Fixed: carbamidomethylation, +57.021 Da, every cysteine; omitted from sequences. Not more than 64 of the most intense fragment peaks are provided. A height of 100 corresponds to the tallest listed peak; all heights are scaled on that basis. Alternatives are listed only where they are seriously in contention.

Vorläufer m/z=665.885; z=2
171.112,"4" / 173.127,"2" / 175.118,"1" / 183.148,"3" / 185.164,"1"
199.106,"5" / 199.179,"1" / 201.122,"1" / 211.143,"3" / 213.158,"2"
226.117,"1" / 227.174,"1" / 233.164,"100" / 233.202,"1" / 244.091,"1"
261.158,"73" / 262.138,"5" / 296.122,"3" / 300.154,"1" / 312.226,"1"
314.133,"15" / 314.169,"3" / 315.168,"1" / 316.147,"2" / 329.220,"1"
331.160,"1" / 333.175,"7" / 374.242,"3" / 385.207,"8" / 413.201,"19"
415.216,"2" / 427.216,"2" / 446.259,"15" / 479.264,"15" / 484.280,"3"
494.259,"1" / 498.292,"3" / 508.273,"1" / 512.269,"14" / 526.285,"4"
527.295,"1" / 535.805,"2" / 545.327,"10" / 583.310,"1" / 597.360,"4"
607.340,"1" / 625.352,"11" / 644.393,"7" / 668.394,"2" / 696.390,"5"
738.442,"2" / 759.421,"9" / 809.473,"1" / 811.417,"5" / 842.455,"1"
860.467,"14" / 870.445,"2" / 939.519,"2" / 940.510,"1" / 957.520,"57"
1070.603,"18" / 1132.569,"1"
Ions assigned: y2 262.138, y3 333.175, y4 446.259, y5 545.327, y6 644.393, y7 759.421, y8 860.467, y9 957.520, y9++ 479.264, y10 1070.603, y10++ 535.805, b2 261.158, b3 374.242, y3-H2O 315.168, y3-NH3 316.147, y8-H2O 842.455, y10-NH3++ 527.295, a2 233.164, int PT-CO 171.112, int LP-CO 183.148, int VL-CO 185.164, int PT 199.106, int IL-CO 199.179, int LP 211.143, int VL 213.158, int IL 227.174, int PTD-H2O 296.122, int LAD 300.154, int VVL 312.226, int PTD 314.133, int DVV 314.169, int PTDV 413.201, int TDVV 415.216, int LPTD 427.216, int PTDVV 512.269, int PTDVVL 625.352
Leading candidate: FILPTDVVLADK
Match probability: 99%
Other possibilities: none
Mods: none
Chemical formula: C63H103N13O18
Calculated monoisotopic mass: 1329.7544 Da
Share of listed intensity explained: 88%
Backbone bonds with an ion: 9 of 11
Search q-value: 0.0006
Neutral mass: 1329.755 Da

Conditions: The sample was digested using trypsin. Fragmentation was carried out by HCD, with Q Exactive as the instrument.